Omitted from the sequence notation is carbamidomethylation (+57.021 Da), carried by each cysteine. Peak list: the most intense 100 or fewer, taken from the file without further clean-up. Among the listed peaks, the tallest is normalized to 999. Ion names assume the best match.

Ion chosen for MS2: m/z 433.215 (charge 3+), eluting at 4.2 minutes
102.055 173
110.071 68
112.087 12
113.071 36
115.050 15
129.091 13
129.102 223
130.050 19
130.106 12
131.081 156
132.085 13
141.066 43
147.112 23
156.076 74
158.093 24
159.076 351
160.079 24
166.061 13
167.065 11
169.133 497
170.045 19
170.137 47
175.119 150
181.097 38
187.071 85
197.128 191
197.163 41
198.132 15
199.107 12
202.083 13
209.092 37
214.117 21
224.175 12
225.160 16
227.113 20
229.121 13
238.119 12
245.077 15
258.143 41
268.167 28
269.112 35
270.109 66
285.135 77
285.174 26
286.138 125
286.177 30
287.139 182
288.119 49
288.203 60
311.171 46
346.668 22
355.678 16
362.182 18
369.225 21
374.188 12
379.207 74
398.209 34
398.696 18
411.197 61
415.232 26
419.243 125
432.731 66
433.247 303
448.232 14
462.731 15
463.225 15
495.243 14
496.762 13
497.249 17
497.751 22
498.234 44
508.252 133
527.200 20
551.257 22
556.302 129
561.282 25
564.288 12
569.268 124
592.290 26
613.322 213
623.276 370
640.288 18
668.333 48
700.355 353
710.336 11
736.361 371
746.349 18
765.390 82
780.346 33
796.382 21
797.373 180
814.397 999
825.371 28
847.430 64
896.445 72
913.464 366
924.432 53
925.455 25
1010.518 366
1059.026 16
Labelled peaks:
- 102.055: imm(E)
- 110.071: imm(H)
- 112.087: imm(R-NH3)
- 131.081: a2
- 132.085: a2 13C
- 141.066: b2-H2O
- 158.093: y1-NH3
- 159.076: b2
- 160.079: b2 13C
- 169.133: int(PV-CO)
- 170.137: int(PV-CO) 13C
- 175.119: y1
- 187.071: int(GE)
- 197.128: int(PV)
- 198.132: int(PV) 13C
- 202.083: int(NS)
- 214.117: int(VN)
- 270.109: b3-H2O
- 288.119: b3
- 288.203: y2
- 311.171: int(PVN)
- 398.696: y7-H2O^2
- 419.243: y3
- 448.232: y8-H2O^2
- 496.762: y9-H2O^2
- 497.249: y9-NH3^2
- 556.302: y4
- 561.282: y10-H2O^2
- 613.322: y5
- 700.355: y6
- 796.382: y7-H2O
- 797.373: y7-NH3
- 814.397: y7
- 896.445: y8-NH3
- 913.464: y8
- 1010.518: y9
Suggested sequence: TGEPVNSGHMIR, very high
Molecular formula: C53H88N18O18S | Theoretical neutral mass: 1296.6245 Da | Intensity explained: 59% | Bond coverage: 10 of 11 | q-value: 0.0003 | Residues the ladder does not order: T1-G2

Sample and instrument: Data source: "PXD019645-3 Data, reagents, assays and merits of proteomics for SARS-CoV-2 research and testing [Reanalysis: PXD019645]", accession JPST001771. Recorded for this sample: material: cells. The peptides come from proteins digested with trypsin. The mass spectrometer was Orbitrap Fusion Lumos.